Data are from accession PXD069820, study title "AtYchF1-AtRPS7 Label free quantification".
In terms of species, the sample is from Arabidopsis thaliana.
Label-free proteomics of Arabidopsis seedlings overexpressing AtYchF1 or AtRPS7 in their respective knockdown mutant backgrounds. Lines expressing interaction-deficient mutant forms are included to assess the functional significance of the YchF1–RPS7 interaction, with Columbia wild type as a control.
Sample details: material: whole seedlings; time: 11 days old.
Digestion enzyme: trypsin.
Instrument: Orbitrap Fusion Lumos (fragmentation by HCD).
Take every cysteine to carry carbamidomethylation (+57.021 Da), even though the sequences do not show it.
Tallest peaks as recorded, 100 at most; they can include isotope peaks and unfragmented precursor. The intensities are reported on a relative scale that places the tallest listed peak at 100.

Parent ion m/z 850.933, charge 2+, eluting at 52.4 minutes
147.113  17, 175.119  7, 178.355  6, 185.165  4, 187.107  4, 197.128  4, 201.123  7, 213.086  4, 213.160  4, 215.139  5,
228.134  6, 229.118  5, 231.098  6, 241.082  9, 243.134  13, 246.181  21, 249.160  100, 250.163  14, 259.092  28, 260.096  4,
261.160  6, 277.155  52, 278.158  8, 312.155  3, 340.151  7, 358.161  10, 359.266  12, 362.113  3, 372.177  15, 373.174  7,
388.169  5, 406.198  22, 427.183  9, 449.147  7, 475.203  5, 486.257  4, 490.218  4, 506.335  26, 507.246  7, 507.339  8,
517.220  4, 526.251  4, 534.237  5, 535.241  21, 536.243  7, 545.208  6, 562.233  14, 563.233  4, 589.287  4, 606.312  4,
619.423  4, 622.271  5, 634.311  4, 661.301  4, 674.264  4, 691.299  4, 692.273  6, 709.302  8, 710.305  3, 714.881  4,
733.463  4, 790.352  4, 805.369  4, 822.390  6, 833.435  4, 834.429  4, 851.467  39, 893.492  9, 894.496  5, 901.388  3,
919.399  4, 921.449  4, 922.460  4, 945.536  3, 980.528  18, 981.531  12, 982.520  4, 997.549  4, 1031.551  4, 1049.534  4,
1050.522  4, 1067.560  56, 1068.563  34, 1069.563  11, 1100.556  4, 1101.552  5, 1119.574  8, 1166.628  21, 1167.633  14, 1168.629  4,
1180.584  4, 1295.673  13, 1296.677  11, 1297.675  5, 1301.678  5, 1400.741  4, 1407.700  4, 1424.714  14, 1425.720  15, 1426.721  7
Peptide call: YLEEVSSCNIFIVK
Assignment confidence: 99%
Mods: only the fixed ones; Explained intensity: 73%; Bond coverage: 12 of 13; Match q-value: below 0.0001; Measured neutral mass: 1699.851 Da; Order taken from the database: Y1-L2
What each peak is:
a2+	249.160
y9+	1067.560
b2+	277.155
y9+ isotope	1068.563
internal-EE	259.092
y4+	506.335
b3+	406.198
b4+	535.241
y2+	246.181
y10+	1166.628
y8+	980.528
y1+	147.113
internal-LEE	372.177
y12+ isotope	1425.720
a2+ isotope	250.163
y10+ isotope	1167.633
y12+	1424.714
internal-LE	243.134
y11+	1295.673
y3+	359.266
y8+ isotope	981.531
y9+ 2nd isotope	1069.563
y11+ isotope	1296.677
internal-EEV	358.161
internal-EE-H2O	241.082
y7+	893.492
y4+ isotope	507.339
b2+ isotope	278.158
internal-EEV-H2O	340.151
internal-EV-CO	201.123
b4+ isotope	536.243
y12+ 2nd isotope	1426.721
internal-SSCN	449.147
a4+	507.246
internal-NI	228.134
internal-IF	261.160
internal-EE-CO	231.098
internal-EV	229.118
internal-LE-CO	215.139
y7+ isotope	894.496
y11+ 2nd isotope	1297.675
y6+	733.463
internal-IV-CO	185.165
internal-VS	187.107
y10+ 2nd isotope	1168.629
internal-IV	213.160
a5+	606.312
y5+	619.423
internal-EE isotope	260.096
b5+	634.311
internal-SCN	362.113